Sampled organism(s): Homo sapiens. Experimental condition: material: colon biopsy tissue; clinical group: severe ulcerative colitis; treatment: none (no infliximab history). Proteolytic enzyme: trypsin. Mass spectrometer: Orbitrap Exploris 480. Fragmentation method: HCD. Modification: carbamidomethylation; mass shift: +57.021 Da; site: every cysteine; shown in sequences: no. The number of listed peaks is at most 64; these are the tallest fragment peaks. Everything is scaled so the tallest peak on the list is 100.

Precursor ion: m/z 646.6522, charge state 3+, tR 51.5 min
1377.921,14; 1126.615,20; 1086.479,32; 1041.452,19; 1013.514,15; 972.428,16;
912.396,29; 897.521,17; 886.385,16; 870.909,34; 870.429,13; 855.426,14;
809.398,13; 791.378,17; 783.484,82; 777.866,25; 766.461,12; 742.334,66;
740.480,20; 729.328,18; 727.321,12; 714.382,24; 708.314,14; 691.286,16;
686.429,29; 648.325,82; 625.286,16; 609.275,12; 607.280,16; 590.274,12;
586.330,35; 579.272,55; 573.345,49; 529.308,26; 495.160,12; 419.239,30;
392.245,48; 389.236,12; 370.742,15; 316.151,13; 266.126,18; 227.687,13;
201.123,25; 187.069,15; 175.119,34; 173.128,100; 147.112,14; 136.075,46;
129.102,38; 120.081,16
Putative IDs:
* QHMDITGEENPLNK[Carbamyl]LR [0.90]
Modified residues: carbamylation on K14; Elemental formula: C80H132N26O28S; Monoisotopic mass: 1936.9425 Da; Intensity explained: 26%; From protein: Aminopeptidase B (RNPEP, Q9H4A4); Protein's organism: Homo sapiens; Order taken from the database: Q1-H2, M3-E8, N13-L15
Ions assigned:
mz,ion
175.119,y_1
266.126,b_2
392.245,y_6 2+
495.160,b_4-NH3
573.345,y_4
686.429,y_5
708.314,b_6-H2O
766.461,y_6-NH3
783.484,y_6
897.521,y_7
912.396,b_8